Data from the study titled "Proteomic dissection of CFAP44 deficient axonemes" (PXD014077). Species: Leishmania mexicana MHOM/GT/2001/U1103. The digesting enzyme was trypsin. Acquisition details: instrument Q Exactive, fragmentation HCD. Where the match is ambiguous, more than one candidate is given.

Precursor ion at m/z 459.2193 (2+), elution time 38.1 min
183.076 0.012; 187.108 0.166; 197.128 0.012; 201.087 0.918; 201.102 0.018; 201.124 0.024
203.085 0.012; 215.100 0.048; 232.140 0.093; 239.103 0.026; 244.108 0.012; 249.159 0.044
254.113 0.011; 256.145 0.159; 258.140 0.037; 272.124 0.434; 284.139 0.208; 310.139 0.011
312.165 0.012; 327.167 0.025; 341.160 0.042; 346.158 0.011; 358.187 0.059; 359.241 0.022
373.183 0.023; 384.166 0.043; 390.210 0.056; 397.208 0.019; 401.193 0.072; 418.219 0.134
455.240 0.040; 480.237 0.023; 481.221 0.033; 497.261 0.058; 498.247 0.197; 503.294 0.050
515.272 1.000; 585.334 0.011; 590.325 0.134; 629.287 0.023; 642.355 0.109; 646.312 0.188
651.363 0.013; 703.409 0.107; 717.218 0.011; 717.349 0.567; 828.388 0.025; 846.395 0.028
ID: AEAMPWGR
Match probability: 99%
Modifications: none | Cleavages seen: 6 of 7 | Observed mass: 916.424 Da | Order taken from the database: G7-R8
Fragment ions:
183.076 → b2-H2O
201.087 → b2
203.085 → internal AM
232.140 → y2
244.108 → internal WG
254.113 → b3-H2O
256.145 → internal PW-CO
258.140 → y4++
272.124 → b3
284.139 → internal PW
341.160 → internal PWG
401.193 → y3-NH3
418.219 → y3
497.261 → y4-H2O
498.247 → y4-NH3
515.272 → y4
629.287 → y5-NH3
646.312 → y5
717.349 → y6
828.388 → y7-H2O
846.395 → y7